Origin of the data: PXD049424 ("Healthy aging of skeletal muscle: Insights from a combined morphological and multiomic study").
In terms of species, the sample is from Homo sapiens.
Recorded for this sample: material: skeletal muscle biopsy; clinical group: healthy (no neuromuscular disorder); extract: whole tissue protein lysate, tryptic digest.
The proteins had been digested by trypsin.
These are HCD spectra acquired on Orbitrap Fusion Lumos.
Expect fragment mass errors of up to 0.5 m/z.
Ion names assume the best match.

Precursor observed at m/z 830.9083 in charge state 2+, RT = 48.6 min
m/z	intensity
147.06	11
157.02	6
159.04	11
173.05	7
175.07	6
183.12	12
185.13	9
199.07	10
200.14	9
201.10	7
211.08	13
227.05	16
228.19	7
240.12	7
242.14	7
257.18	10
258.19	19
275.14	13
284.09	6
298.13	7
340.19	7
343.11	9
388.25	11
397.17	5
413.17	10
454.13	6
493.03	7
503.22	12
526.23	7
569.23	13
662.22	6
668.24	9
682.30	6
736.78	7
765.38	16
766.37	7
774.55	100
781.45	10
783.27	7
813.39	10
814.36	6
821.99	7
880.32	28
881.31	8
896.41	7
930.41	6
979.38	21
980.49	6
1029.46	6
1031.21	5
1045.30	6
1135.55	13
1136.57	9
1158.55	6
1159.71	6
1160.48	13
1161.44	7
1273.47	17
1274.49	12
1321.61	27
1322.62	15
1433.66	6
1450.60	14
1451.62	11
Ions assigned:
147.06  y1 +K
275.14  y2 +Q
388.25  y3 +I
503.22  y4 +D
765.38  y6 +FD
880.32  y7 +D
979.38  y8 +V
1135.55  y9 +K(+27.99)
1321.61  y11 +GE
1450.60  y12 +E
774.55  y13²⁺ +P
211.08  b2 +IP
340.19  b3 +E
397.17  b4 +G
526.23  b5 +E
682.30  b6 +K(+27.99)
781.45  b7 +V
896.41  b8 +D
1158.55  b10 +FD
1273.47  b11 +D
257.18  y2-H2O
258.19  y2-NH3
1433.66  y12-NH3
183.12  a2
821.99  p-H2O²⁺
766.37  y6 isotope
881.31  y7 isotope
980.49  y8 isotope
1136.57  y9 isotope
1274.49  b11 isotope
1322.62  y11 isotope
1451.62  y12 isotope
Hits:
* IPEGEK(+27.99)VDFDDIQK [highly likely]
Mods: formylation on K6
Molecular formula: C73H113N17O27
Bond coverage: 12 of 13
Precursor neutral mass: 1659.802 Da
Order taken from the database: F9-D10